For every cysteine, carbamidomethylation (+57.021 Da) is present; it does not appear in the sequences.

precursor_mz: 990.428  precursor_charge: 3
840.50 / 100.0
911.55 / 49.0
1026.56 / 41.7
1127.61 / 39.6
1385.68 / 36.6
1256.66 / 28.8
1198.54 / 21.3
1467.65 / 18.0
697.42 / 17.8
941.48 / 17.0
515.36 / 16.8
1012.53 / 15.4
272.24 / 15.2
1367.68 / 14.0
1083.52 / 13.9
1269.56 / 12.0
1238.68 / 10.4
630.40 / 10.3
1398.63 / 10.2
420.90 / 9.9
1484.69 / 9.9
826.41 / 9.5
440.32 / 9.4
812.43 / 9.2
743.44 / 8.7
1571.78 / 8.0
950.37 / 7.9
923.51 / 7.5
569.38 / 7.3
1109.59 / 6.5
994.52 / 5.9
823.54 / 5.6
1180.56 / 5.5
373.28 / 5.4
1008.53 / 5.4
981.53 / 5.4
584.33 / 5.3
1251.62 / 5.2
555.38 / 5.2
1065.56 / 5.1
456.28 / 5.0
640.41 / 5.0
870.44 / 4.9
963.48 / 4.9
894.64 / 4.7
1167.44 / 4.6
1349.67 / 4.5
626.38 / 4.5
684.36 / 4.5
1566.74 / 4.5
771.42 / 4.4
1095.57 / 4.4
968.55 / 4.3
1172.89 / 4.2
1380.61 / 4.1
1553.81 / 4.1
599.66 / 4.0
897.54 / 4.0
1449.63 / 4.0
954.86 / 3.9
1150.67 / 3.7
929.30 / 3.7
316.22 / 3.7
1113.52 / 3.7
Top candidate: AADDPNLDEAADAESVEETDAPLDNEPR [0.99]
PTMs: none
Calculated monoisotopic mass: 2968.2694 Da
Cleavages seen: 22 of 27
Explained peaks:
- y2, 272.24
- b4, 373.28
- y7++, 420.90
- y8++, 456.28
- y4, 515.36
- b6, 584.33
- y5, 630.40
- b7, 697.42
- y6, 743.44
- b8, 812.43
- y7-NH3, 823.54
- y7, 840.50
- y8, 911.55
- b9-H2O, 923.51
- b9, 941.48
- b19-H2O++, 963.48
- b10-H2O, 994.52
- y9-H2O, 1008.53
- b10, 1012.53
- y9, 1026.56
- b11, 1083.52
- y10-H2O, 1109.59
- y10, 1127.61
- b12-H2O, 1180.56
- b12, 1198.54
- y11-H2O, 1238.68
- b13-H2O, 1251.62
- y11, 1256.66
- b13, 1269.56
- b26++, 1349.67
- y12-H2O, 1367.68
- b14-H2O, 1380.61
- y12, 1385.68
- b14, 1398.63
- y27++, 1449.63
- b15-H2O or y13-NH3, 1467.65
- y13, 1484.69
- y14-H2O, 1553.81
- b16-H2O, 1566.74
- y14, 1571.78

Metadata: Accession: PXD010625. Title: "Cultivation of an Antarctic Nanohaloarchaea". Conditions of this sample: run type: fraction series; organism: Candidatus Nanohaloarchaeum antarcticus with Halorubrum lacusprofundi (enrichment co-culture); material: cells (whole cell protein extract); extract: SDS-PAGE gel slice, in-gel trypsin digest; fraction: gel slice 52-95 kDa. For digestion, trypsin was used. Data were collected on Orbitrap Fusion Lumos. MS2 resolution: low (0.5 m/z tolerance).